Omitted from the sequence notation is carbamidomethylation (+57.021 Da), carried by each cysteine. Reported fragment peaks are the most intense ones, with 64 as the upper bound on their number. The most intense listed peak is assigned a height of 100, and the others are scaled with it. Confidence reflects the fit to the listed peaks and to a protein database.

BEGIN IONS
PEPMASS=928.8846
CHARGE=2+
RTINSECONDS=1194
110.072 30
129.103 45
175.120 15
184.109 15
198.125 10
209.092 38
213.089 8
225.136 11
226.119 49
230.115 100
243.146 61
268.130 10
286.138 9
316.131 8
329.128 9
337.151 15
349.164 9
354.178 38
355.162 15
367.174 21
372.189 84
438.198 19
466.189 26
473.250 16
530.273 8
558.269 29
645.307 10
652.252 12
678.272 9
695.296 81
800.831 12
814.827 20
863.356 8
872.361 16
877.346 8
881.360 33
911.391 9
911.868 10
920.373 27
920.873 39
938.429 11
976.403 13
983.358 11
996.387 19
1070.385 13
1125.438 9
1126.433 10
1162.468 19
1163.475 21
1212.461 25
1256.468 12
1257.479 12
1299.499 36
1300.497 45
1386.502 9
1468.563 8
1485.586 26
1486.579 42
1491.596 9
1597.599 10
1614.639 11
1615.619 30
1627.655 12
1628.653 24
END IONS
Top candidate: NKEWSSEDGEPCAHPN (99%)
Formula: C76H109N23O30S
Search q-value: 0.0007
Protein match: Phosphoenolpyruvate carboxykinase, cytosolic [GTP] (PCK1, P35558)
Location: 388-403
Protein's organism: Homo sapiens
Precursor neutral mass: 1855.755 Da
Cleavage: one end was not made by the enzyme
Stretches of unproven order: N1-K2, G9-E10, P11-A13, P15-N16
Identified fragments:
  230.115 y2
  372.189 b3
  695.296 y6
  243.146 b2
  226.119 b2-NH3
  1300.497 y12 M+1
  1486.579 y13 M+1
  920.873 precursor-NH3(2+) M+1
  354.178 b3-H2O
  1299.499 y12
  881.360 y8
  110.072 immonium H
  558.269 b4
  920.373 precursor-NH3(2+)
  466.189 PCAH internal
  1485.586 y13
  1212.461 y11
  367.174 y3
  1163.475 b10 M+1
  996.387 y9
  1162.468 b10
  355.162 b3-NH3
  976.403 b8
  1627.655 b14
  225.136 b2-H2O
  645.307 b5
  1597.599 y14-NH3
  1126.433 y10 M+1
  1125.438 y10
  329.128 PCA internal
  678.272 y6-NH3
  349.164 y3-H2O
  316.131 EW internal
  1468.563 y13-NH3
  213.089 y2-NH3
  863.356 y8-H2O
  530.273 a4

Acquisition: The specimen is from Homo sapiens. Proteins were proteolysed with trypsin. Instrument: Q Exactive (fragmentation by HCD).